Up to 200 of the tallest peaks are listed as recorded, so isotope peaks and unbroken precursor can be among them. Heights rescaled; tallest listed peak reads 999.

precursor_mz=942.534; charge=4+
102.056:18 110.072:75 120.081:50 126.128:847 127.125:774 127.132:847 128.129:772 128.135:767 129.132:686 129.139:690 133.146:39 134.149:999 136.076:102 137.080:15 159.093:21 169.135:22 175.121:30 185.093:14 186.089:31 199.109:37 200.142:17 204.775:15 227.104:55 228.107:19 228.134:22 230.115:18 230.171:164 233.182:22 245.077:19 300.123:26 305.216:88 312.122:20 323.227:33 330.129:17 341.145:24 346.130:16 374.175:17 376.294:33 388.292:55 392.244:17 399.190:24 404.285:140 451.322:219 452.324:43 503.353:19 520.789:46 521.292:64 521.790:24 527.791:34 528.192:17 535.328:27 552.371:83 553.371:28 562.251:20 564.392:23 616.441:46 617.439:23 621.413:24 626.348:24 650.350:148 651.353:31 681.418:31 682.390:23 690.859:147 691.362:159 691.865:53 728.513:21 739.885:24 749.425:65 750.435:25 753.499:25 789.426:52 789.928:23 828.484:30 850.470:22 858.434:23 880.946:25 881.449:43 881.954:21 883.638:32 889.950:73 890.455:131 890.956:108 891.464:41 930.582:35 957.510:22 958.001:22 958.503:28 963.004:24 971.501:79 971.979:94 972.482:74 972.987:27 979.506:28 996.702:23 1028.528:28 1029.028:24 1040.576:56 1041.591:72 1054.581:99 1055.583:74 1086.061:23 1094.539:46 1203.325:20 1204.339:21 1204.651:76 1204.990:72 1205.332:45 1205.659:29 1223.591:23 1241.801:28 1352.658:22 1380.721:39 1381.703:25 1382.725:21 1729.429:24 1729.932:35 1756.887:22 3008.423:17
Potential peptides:
#1 (tmtpro)-VMDVTEDEEEEIK(tmtpro)QEINMLK(tmtpro)K(tmtpro) [90%]
Mods: a TMTpro tag on the N-terminus, a TMTpro tag on K13, a TMTpro tag on K20 and a TMTpro tag on K21 | Backbone bonds with an ion: 12 of 20 | Species: Mus musculus
Marked peaks: 451.322 (y1) | 883.638 (y2) | 996.702 (y3) | 1241.801 (y5) | 621.413 (y5 2+) | 404.285 (b1) | 535.328 (b2) | 650.350 (b3) | 749.425 (b4) | 850.470 (b5) | 979.506 (b6) | 1094.539 (b7) | 1223.591 (b8) | 376.294 (a1) | 102.056 (E immonium) | 305.216 (cleaved tag) | 126.128 (reporter) | 127.125 (reporter) | 127.132 (reporter) | 128.129 (reporter) | 128.135 (reporter) | 129.132 (reporter) | 129.139 (reporter) | 133.146 (reporter) | 134.149 (reporter) | 452.324 (y1 M+1) | 651.353 (b3 M+1) | 750.435 (b4 M+1)
Apparently also in the isolation window: (tmtpro)-VVLHDGDPNEPVSDYINANIIMPEFETK(tmtpro) [z=4] - 503.353 (b2) | 552.371 (y2) | 616.441 (b3) | 681.418 (y3) | 753.499 (b4) | 828.484 (y4) | 1040.576 (b7) | 1054.581 (y6) | 1380.721 (b10)

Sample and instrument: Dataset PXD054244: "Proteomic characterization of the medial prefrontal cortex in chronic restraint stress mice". Sampled organism(s): Mus musculus. Experimental condition: material: medial prefrontal cortex. Enzyme: trypsin. Mass spectrometer: Orbitrap Fusion Lumos.